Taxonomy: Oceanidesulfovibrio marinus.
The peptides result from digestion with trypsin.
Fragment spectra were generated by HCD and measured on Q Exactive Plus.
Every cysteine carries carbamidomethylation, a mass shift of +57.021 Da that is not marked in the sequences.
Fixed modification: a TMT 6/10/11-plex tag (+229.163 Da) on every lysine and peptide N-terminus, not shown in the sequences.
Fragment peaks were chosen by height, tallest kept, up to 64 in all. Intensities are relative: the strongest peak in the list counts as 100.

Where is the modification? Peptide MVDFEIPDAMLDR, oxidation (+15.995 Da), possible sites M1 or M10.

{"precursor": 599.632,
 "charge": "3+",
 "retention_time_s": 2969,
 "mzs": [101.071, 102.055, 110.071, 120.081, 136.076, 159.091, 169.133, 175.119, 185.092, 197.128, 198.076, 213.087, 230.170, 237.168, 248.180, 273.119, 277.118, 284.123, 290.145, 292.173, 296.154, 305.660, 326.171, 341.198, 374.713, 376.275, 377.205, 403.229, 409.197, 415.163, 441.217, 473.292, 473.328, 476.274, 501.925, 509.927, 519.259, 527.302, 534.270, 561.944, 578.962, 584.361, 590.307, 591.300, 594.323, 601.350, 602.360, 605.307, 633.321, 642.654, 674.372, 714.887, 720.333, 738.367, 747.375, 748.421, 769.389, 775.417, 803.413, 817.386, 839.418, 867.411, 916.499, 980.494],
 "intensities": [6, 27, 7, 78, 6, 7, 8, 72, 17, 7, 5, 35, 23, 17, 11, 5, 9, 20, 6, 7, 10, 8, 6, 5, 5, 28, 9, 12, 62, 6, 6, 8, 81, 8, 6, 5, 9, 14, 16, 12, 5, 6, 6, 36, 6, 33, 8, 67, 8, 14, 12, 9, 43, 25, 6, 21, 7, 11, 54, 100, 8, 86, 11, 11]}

Looking at y5 at 605.307, y7 at 817.386 and b5 at 867.411, the match is with M1, not with M10. Position of the modification: M1. Written out: M(+15.99)VDFEIPDAMLDR.

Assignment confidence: 0.99
Peaks accounted for:
102.055 → E immonium
120.081 → F immonium
175.119 → y1
185.092 → internal PD-CO
213.087 → internal PD
230.170 → tag ion
273.119 → y2-NH3
277.118 → internal FE
284.123 → internal PDA
290.145 → y2
326.171 → internal IPD
377.205 → b1
403.229 → y3
409.197 → y7^2
415.163 → internal PDAM
476.274 → b2
527.302 → b3-CH4SO
534.270 → y4
591.300 → b3
605.307 → y5
674.372 → b4-CH4SO
720.333 → y6
738.367 → b4
803.413 → b5-CH4SO
817.386 → y7
839.418 → a5
867.411 → b5
916.499 → b6-CH4SO
980.494 → b6